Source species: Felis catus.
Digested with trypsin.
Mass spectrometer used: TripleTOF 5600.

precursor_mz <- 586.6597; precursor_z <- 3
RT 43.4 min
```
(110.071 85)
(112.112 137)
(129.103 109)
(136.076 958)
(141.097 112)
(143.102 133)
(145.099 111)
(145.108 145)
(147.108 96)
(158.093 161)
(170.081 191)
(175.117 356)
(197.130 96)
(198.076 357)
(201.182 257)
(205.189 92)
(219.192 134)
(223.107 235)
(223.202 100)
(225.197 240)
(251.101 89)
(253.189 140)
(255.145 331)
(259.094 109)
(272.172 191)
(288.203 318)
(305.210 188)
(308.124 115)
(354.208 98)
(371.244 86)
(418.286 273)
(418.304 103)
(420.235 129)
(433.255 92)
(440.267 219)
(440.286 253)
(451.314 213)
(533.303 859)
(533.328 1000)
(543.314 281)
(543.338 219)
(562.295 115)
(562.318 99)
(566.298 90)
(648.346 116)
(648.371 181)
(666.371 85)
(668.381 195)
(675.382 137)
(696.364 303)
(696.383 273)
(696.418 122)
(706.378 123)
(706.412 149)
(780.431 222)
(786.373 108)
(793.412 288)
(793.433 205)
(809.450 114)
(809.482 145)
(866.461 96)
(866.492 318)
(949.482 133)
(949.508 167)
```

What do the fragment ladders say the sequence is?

The precursor is at m/z 586.6597, its charge is 3+, and its neutral mass is 1756.957 Da.

For the y series, read from the C-terminus and start from water plus a proton (19.018):
y1 175.117: +156.099 = R
y2 272.172: +97.055 = P
y? 543.314: +271.142 = a gap that may be D + R (this step gives no order)
y? 706.378: +163.064 = Y
y? 793.412: +87.034 = S
y? 949.508: +156.096 = a gap that may be R, or G + V (this step gives no order)
Interval from the last y ion to the full peptide (MH+): 808.46 = a gap that this step does not resolve

Here is the b series, read from the N-terminus and starting from a proton (1.007):
b1 418.304: +417.297 = L/I with the terminal +304.21
b2 533.328: +115.024 = D
b3 696.383: +163.055 = Y
b4 809.482: +113.099 = L/I
b5 866.492: +57.010 = G

Given the precursor mass, the b ion at 866.492 and the y ion at 793.412 break bonds that are 99.07 apart: V

So far the sequence reads [+304.2054]-LDYLGVSY(271.142 Da)PR, with masses in place of the unread parts. L is written for L/I.

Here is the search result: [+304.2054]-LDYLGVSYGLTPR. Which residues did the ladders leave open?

The gap of 271.142 is GLT, calculated 271.153.
Its calculated mass is 1756.967 Da, and the precursor gives 1756.957.

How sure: very strong
Peaks accounted for: 136.076 immonium Y, 158.093 y1-NH3+, 175.117 y1+, 255.145 y2-NH3+, 272.172 y2+, 305.210 tag ion, 308.124 int. SYG, 418.304 b1+, 533.328 b2+, 543.314 y5+, 668.381 a3+, 696.383 b3+, 706.378 y6+, 793.412 y7+, 809.482 b4+, 866.492 b5+, 949.508 y9+